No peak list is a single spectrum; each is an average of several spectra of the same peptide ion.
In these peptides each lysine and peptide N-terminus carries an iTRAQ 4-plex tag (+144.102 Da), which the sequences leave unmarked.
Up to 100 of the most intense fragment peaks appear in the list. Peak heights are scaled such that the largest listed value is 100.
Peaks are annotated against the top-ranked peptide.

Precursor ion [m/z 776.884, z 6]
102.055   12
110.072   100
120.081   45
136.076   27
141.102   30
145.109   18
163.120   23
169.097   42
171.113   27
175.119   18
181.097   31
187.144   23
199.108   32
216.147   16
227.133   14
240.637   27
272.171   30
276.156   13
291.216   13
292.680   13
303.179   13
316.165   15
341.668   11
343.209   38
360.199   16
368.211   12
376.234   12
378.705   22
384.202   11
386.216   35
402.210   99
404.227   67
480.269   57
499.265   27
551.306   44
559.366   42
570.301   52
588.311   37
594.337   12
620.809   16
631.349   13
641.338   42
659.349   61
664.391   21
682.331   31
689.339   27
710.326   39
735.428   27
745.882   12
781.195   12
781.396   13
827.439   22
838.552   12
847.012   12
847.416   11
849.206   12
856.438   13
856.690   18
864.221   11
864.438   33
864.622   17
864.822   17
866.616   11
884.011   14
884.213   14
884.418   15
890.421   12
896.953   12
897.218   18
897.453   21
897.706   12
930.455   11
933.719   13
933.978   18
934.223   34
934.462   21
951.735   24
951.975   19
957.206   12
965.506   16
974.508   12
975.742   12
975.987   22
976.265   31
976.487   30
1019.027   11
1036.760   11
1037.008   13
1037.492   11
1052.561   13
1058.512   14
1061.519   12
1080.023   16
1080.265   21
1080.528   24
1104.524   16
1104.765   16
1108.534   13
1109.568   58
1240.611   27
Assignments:
y1 +R 175.119
y2 +P 272.171
y3 +A 343.209
y4 +H 480.269
y4^2+ 240.637
y5 +A 551.306
y5^2+ 276.156
y6 +L 664.391
y7 +A 735.428
y11 1109.568
y12 +M 1240.611
y12^2+ 620.809
y13^2+ +H 689.339
y14^2+ +I 745.882
b1 +A 216.147
b2 +S 303.179
b3 +T 404.227
b5 +PS 588.311
b6 +A 659.349
b8 +PA 827.439
b9 +F 974.508
b3-H2O 386.216
b5-H2O 570.301
b6-H2O 641.338
b19-H3PO4^2+ 1019.027
a3 376.234
a6 631.349
AP-CO internal 141.102
AP internal 169.097
TP-CO internal 171.113
TP-H2O internal 181.097
TP internal 199.108
PAF internal 316.165
imm E 102.055
imm H 110.072
imm F 120.081
imm Y 136.076
cleaved tag 145.109
Likeliest peptide: ASTPSAPAFYSQAPRPPPS[Phospho]PSRPEQHTVIHMGSTEALAHAPR
Match confidence: tentative, 60%
Not ruled out: ASTPSAPAFYS[Phospho]QAPRPPPSPSRPEQHTVIHMGSTEALAHAPR - doubtful, 15%; ASTPSAPAFYSQAPRPPPSPS[Phospho]RPEQHTVIHMGSTEALAHAPR - doubtful, 10%; ASTPSAPAFYSQAPRPPPSPSRPEQHT[Phospho]VIHMGSTEALAHAPR - doubtful, 5%
The site of the modification is ambiguous.
Taxon: Mus musculus

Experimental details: The biological material was derived from Mus musculus. Peptides were fragmented with HCD.